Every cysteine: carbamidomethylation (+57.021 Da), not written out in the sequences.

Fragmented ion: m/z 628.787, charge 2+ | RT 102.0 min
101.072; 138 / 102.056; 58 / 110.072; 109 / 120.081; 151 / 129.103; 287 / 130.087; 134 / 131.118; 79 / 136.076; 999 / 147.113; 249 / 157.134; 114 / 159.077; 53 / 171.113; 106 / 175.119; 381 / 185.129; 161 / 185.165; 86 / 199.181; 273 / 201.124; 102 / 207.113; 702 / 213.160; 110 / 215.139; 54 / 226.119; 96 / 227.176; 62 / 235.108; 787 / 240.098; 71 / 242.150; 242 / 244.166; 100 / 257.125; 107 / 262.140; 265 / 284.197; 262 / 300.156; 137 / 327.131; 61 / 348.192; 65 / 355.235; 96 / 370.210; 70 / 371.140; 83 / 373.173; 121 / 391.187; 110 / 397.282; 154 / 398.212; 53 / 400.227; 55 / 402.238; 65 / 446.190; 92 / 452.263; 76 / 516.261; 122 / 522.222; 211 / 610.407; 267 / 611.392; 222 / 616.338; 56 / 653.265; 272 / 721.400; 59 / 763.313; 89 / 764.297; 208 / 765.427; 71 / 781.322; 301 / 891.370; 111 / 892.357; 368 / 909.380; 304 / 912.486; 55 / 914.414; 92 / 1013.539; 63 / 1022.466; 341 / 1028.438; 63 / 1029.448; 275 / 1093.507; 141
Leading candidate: YAIQQMMEDK, 99%
PTMs: none
Molecular formula: C53H85N13O18S2
Source protein: Myomesin-2 (MYOM2, P54296)
Protein positions: 129-138
Species: Homo sapiens
Observed mass: 1255.559 Da
Peak labels: 101.072 (imm(Q)) | 102.056 (imm(E)) | 129.103 (y1-H2O) | 130.087 (y1-NH3) | 136.076 (imm(Y)) | 147.113 (y1) | 157.134 (int. AI-CO) | 185.129 (int. AI) | 207.113 (a2) | 235.108 (b2) | 242.150 (int. IQ) | 257.125 (int. QQ) | 262.140 (y2) | 348.192 (b3) | 370.210 (int. IQQ) | 373.173 (y3-H2O) | 391.187 (y3) | 446.190 (y7-H2O²⁺) | 522.222 (y4) | 653.265 (y5) | 763.313 (y6-H2O) | 764.297 (y6-NH3) | 781.322 (y6) | 891.370 (y7-H2O) | 892.357 (y7-NH3) | 909.380 (y7) | 1022.466 (y8) | 1093.507 (y9)

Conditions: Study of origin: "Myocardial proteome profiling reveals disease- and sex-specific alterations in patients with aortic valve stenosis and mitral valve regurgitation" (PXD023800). Material from Homo sapiens was analysed. Sample details: run type: pooled QC; method: Q Exactive HF-X, label-free data-dependent acquisition, unfractionated. Protein cleavage by trypsin. Fragmentation type: HCD.